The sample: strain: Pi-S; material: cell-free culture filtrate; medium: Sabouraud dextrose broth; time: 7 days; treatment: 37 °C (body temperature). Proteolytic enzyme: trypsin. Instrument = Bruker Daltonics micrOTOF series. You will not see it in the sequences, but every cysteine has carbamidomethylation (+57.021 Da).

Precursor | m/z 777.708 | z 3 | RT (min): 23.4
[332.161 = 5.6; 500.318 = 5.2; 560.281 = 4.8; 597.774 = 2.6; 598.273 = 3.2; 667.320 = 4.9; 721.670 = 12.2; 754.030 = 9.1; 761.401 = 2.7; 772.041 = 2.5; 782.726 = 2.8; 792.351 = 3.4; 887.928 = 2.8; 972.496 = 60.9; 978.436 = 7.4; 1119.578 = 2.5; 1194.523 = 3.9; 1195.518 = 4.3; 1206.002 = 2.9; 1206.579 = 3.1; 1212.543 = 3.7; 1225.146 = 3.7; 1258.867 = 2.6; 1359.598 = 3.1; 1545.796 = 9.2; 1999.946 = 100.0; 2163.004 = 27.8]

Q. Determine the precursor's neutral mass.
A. It is 2330.102 Da, since (m/z − 1.00728) × 3 gives that value.

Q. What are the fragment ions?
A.
| m/z | ion |
|---|---|
| 500.318 | y4 |
| 761.401 | y6 +TC |
| 972.496 | y8 +PN |
| 1119.578 | y9 +F |
| 560.281 | y9^2 |
| 1206.579 | y10 +S |
| 1999.946 | y16 |
| 667.320 | y16^3 |
| 2163.004 | y17 +Y |
| 721.670 | y17^3 |
| 332.161 | b3 +APY |
| 792.351 | b7 |
| 978.436 | b8 +W |
| 1212.543 | b10 +FS |
| 1359.598 | b11 +F |
| 1194.523 | b10-H2O |
| 772.041 | precursor-NH3^3 |
| 1195.518 | b10-H2O+i |

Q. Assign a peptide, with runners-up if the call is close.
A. APYPEAYWFSFPNTCPQKK
Est. probability: 99%
Next best: nothing close